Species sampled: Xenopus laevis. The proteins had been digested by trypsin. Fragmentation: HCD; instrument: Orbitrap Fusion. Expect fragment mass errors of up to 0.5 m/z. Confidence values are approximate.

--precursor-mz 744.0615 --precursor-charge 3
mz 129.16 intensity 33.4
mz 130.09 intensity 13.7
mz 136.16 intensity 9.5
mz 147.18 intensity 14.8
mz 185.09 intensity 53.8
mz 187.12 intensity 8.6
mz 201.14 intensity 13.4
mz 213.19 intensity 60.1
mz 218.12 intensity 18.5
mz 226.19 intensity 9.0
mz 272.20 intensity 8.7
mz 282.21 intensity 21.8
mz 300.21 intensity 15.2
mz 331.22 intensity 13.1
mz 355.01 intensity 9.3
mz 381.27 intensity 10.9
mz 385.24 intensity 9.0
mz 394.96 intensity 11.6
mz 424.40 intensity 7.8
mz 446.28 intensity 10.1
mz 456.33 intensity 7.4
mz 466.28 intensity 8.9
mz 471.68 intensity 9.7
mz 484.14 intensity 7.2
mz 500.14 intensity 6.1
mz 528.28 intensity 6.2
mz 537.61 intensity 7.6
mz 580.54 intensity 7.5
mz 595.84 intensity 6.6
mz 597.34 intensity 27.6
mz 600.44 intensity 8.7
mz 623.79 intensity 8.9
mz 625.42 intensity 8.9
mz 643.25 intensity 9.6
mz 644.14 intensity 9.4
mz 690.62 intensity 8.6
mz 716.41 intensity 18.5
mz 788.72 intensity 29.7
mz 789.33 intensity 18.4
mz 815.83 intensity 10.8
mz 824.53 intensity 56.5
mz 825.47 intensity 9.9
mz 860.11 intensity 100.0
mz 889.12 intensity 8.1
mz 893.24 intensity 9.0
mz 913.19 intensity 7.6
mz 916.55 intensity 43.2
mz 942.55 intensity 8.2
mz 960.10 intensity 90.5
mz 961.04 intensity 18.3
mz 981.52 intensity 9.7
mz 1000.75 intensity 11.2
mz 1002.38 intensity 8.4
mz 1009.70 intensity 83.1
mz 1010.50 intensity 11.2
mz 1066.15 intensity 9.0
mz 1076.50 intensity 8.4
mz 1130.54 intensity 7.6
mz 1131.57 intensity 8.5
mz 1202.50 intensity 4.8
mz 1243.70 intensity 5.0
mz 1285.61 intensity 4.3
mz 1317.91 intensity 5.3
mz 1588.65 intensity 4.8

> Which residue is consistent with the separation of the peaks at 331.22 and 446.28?
Observed 115.06, residue mass 115.03, matched to aspartate (D).

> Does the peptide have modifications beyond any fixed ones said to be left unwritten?
None to report.

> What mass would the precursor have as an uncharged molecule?
Neutral mass: 2229.163 Da; formula: (m/z − 1.00728) × 3.

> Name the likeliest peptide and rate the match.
{"VLVSLAAGGRDQSSTVNEDLAK": 0.99}

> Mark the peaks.
147.18,y(1)
218.12,y(2)
331.22,y(3)
446.28,y(4)
394.96,y(7)^2+
788.72,y(15)^2+
824.53,y(16)^2+
860.11,y(17)^2+
916.55,y(18)^2+
960.10,y(19)^2+
1009.70,y(20)^2+
1066.15,y(21)^2+
213.19,b(2)
893.24,b(18)^2+
129.16,y(1)-H2O
201.14,y(2)-NH3
1000.75,y(20)-H2O^2+
381.27,b(4)-H2O
185.09,a(2)

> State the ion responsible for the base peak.
m/z 860.11 = y(17)^2+; the last 17 residues (AAGGRDQSSTVNEDLAK), charge 2+.

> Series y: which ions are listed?
y1, y2, y3, y4, y7, y15, y16, y17, y18, y19, y20 and y21.

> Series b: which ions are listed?
b2 and b18.

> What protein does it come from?
Annexin (anxa4.L, Q90X16), residues 153 to 174.